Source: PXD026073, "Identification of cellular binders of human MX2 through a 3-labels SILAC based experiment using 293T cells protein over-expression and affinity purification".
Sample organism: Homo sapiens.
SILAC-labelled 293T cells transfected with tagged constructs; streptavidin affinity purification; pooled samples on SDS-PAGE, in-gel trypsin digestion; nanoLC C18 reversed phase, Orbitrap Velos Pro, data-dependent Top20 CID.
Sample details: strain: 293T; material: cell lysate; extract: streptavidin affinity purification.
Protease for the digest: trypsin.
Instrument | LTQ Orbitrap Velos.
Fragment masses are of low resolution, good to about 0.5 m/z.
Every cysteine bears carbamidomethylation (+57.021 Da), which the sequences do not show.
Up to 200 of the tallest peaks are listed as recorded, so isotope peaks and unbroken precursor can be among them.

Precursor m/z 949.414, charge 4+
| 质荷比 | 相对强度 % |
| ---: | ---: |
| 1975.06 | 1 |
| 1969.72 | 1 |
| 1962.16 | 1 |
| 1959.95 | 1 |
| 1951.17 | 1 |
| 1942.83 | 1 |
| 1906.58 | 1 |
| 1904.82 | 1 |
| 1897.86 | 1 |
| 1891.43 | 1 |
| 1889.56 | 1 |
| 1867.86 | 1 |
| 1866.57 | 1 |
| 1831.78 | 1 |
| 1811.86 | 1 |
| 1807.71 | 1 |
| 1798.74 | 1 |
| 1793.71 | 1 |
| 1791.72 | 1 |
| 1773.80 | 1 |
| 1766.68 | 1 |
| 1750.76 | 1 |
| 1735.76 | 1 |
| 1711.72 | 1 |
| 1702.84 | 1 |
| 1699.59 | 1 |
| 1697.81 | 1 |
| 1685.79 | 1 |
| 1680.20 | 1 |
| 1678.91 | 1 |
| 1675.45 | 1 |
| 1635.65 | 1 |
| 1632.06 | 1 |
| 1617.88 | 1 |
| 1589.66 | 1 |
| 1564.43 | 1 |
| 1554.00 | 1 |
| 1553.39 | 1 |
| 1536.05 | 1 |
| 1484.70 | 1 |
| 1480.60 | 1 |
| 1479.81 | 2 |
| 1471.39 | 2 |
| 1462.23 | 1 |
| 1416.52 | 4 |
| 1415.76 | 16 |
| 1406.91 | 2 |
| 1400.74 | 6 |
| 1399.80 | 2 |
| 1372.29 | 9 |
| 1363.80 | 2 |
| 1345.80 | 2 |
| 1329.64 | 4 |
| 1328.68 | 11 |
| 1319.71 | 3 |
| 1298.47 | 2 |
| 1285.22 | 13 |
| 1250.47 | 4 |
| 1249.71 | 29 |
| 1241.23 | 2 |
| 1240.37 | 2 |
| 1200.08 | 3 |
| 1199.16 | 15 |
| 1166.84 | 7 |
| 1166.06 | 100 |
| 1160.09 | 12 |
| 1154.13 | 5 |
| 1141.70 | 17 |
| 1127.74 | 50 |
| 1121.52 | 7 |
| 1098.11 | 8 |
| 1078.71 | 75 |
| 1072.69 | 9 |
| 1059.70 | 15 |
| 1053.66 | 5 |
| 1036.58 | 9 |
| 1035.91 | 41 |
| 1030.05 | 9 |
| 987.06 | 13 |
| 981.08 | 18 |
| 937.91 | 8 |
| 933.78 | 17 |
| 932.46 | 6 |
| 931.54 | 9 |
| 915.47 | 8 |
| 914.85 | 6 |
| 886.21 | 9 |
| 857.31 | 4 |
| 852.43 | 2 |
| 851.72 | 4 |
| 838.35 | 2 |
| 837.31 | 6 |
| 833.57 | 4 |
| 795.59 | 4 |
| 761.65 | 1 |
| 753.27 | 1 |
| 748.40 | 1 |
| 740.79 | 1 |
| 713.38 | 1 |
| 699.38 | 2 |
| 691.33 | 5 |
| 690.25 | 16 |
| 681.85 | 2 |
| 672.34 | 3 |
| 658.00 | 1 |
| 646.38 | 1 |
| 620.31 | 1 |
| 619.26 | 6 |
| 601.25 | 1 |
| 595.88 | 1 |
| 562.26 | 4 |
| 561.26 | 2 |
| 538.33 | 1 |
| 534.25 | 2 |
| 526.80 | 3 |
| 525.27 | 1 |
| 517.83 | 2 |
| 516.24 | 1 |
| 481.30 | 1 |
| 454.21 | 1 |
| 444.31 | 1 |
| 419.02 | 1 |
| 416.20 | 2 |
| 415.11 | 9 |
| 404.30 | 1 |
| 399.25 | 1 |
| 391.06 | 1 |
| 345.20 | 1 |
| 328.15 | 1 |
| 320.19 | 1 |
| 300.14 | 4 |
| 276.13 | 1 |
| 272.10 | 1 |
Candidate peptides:
  (+26)-SWDFGAFQSSSATDSSM(ox)EEIFQHLMAYHQEASK: fairly high, 90%
Calculated mass: 3793.6301 Da
Explained intensity: 76%
Backbone bonds with an ion: 15 of 32
From protein: Interferon-induced GTP-binding protein Mx1 (MX1, P20591)
Position in protein: 558-590
Organism: Homo sapiens
Order not fixed by the main ion series: S1-W2, F4-G5, S16-M17, E18-I20, F21-K33
Fragment matches: 795.59 = y13^2+, 981.08 = y16^2+, 1098.11 = y18^2+, 1141.70 = y19^2+, 1199.16 = y20^2+, 1249.71 = y21^2+, 833.57 = y21^3+, 1285.22 = y22^2+, 857.31 = y22^3+, 1328.68 = y23^2+, 886.21 = y23^3+, 1372.29 = y24^2+, 1415.76 = y25^2+, 1479.81 = y26^2+, 987.06 = y26^3+, 1035.91 = y27^3+, 1059.70 = y28^3+, 1127.74 = y30^3+, 1166.06 = y31^3+, 300.14 = b2, 415.11 = b3, 619.26 = b5, 690.25 = b6, 837.31 = b7, 526.80 = b9^2+, 1319.71 = y23-18^2+, 1160.09 = y31-18^3+, 672.34 = b6-18, 915.47 = y8-18 or y24^3+, 1072.69 = y29-18^3+ or b28-18^3+, 1078.71 = y29^3+ or b28^3+, 416.20 = b3 M+1, 620.31 = b5 M+1, 691.33 = b6 M+1, 838.35 = b7 M+1